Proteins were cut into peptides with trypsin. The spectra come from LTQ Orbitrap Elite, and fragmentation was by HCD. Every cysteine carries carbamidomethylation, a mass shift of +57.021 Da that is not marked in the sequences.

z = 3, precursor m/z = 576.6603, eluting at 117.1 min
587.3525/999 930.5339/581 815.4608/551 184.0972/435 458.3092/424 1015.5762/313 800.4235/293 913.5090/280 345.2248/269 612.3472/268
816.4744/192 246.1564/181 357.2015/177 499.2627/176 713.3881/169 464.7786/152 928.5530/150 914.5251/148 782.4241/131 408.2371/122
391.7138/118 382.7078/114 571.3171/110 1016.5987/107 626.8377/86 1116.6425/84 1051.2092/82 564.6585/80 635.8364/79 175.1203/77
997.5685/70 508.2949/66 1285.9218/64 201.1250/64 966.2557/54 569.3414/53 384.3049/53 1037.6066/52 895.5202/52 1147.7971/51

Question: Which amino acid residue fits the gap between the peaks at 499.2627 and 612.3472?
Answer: For a gap of 113.0845, the match is leucine or isoleucine (L/I), with residue mass 113.0841.

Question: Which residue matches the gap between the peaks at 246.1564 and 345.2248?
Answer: A difference of 99.0684 is observed; it matches valine (V), residue mass 99.0684.

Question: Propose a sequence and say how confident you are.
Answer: VRDQITSLK[+100.0160]ELVAR (99%)

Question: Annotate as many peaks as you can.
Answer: 175.1203 -> y1; 246.1564 -> y2; 345.2248 -> y3; 458.3092 -> y4; 587.3525 -> y5; 815.4608 -> y6; 408.2371 -> y6^2; 928.5530 -> y7; 464.7786 -> y7^2; 1015.5762 -> y8; 508.2949 -> y8^2; 1116.6425 -> y9; 499.2627 -> b4; 612.3472 -> b5; 713.3881 -> b6; 357.2015 -> b6^2; 800.4235 -> b7; 913.5090 -> b8; 571.3171 -> b9^2; 635.8364 -> b10^2; 569.3414 -> y5-H2O; 997.5685 -> y8-H2O; 782.4241 -> b7-H2O; 391.7138 -> b7-H2O^2; 626.8377 -> b10-H2O^2; 201.1250 -> internal SL

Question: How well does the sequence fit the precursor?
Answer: That is an error of +0.8 ppm, since the calculated m/z is 576.6599.

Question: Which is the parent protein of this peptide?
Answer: Import motor subunit, mitochondrial (SSC1, P0CS90), residues 588 to 601.

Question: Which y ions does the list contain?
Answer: y1, y2, y3, y4, y5, y6, y7, y8 and y9.